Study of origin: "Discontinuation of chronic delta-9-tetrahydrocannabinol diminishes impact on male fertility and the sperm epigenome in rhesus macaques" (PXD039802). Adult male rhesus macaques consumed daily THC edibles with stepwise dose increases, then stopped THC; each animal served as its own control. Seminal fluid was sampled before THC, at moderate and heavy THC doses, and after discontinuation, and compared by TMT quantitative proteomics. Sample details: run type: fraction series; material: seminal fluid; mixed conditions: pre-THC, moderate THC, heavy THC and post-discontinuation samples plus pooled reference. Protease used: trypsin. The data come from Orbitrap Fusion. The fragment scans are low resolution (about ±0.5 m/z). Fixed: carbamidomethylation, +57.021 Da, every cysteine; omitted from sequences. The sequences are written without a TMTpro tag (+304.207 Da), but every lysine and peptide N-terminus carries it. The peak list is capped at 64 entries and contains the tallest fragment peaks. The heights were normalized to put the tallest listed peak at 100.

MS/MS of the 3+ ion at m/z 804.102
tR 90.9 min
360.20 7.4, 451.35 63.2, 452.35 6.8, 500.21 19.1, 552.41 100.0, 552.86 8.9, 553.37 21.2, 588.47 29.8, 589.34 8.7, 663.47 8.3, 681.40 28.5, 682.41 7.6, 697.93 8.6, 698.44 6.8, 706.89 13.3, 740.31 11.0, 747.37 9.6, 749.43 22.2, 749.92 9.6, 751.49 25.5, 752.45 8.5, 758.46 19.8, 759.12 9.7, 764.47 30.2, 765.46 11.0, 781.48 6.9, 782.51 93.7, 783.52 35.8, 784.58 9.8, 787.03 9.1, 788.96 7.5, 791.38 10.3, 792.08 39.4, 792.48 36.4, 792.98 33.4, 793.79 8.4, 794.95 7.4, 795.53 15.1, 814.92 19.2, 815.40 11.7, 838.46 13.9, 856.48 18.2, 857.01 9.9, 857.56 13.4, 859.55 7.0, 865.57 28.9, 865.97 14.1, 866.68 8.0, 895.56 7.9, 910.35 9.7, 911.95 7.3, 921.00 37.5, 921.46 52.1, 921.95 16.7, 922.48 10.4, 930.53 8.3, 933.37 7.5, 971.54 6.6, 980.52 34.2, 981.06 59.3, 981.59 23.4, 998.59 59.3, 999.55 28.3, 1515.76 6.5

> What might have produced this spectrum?
IAVYSCPFDGTITETK, 99%

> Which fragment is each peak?
y1 451.35, y1 isotope 452.35, y2 552.41, b3 588.47, b3 isotope 589.34, y3-H2O 663.47, y3 681.40, y3 isotope 682.41, y10-H2O++ 697.93, y10++ 706.89, b11-H2O++ 749.43, b4 751.49, b4 isotope 752.45, b11++ 758.46, y4-H2O 764.47, y4 782.51, y4 isotope 783.52, y11++ 787.03, b12++ 814.92, b5 838.46, b13-H2O++ 856.48, b13++ 865.57, y5 895.56, y13++ 911.95, b14-H2O++ 921.00, b15-H2O++ 971.54, b15++ or b6-H2O 980.52, b6 998.59, b6 isotope 999.55, b11 1515.76